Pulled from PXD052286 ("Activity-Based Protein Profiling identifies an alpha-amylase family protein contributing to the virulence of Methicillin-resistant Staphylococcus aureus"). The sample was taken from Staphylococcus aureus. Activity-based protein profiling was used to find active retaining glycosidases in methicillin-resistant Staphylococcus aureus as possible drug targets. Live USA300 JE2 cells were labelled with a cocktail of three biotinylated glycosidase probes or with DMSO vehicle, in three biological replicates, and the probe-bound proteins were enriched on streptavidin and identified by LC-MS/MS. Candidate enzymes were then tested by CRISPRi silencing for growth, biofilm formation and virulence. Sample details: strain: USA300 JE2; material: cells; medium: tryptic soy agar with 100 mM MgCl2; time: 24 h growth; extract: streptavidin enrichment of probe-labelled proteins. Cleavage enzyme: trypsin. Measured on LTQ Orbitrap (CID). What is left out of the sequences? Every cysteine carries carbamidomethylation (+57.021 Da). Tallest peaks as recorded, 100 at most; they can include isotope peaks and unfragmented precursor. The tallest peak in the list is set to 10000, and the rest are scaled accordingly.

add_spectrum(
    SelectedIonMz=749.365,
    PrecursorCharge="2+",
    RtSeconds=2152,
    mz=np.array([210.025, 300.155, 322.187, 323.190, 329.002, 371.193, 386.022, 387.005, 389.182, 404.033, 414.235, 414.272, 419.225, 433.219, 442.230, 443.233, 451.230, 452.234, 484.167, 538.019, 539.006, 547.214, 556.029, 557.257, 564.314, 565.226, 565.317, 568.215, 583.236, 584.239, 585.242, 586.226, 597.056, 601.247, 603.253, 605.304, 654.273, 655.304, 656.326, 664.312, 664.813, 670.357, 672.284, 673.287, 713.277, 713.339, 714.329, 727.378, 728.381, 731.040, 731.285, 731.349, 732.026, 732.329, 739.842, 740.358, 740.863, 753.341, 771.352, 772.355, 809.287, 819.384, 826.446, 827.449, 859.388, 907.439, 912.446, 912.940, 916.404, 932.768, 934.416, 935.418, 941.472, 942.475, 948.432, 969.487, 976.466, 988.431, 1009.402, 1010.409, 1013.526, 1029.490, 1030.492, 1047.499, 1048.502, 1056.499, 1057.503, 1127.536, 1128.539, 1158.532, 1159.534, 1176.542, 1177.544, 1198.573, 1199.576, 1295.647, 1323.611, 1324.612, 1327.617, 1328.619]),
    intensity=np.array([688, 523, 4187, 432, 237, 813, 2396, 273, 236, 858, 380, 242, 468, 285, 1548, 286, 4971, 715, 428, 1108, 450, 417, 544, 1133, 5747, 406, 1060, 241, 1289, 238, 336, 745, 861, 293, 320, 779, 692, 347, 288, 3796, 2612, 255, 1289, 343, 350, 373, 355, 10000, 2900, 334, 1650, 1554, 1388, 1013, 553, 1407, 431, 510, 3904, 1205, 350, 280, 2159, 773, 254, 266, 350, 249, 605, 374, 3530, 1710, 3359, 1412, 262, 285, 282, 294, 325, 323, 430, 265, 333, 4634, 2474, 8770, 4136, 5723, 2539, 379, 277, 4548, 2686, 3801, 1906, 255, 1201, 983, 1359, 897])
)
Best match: AVEAADDVYLEFR (confidence 99%)
PTMs: none; Intensity explained: 81%; Protein's organism: Staphylococcus aureus; Observed mass: 1496.715 Da; Stretches of unproven order: A1-V2
Assigned peaks: 322.187 (y2), 451.230 (y3), 564.314 (y4), 727.378 (y5), 826.446 (y6), 941.472 (y7), 1056.499 (y8), 1127.536 (y9), 1198.573 (y10), 1327.617 (y11), 664.312 (y11 2+), 300.155 (b3), 371.193 (b4), 442.230 (b5), 557.257 (b6), 672.284 (b7), 771.352 (b8), 934.416 (b9), 1047.499 (b10), 1176.542 (b11), 1323.611 (b12), 433.219 (y3-H2O), 655.304 (y11-H2O 2+), 654.273 (b7-H2O), 753.341 (b8-H2O), 916.404 (b9-H2O), 1029.490 (b10-H2O), 1158.532 (b11-H2O), 414.235 (a5), 740.358 (precursor-H2O 2+), 323.190 (y2 isotope), 443.233 (b5 isotope), 452.234 (y3 isotope), 565.317 (y4 isotope), 664.813 (y11 2+ isotope), 673.287 (b7 isotope), 728.381 (y5 isotope), 740.863 (precursor-H2O 2+ isotope), 772.355 (b8 isotope), 827.449 (y6 isotope), 935.418 (b9 isotope), 942.475 (y7 isotope), 1030.492 (b10-H2O isotope), 1048.502 (b10 isotope), 1057.503 (y8 isotope), 1128.539 (y9 isotope), 1159.534 (b11-H2O isotope), 1177.544 (b11 isotope), 1199.576 (y10 isotope), 1324.612 (b12 isotope), 1328.619 (y11 isotope)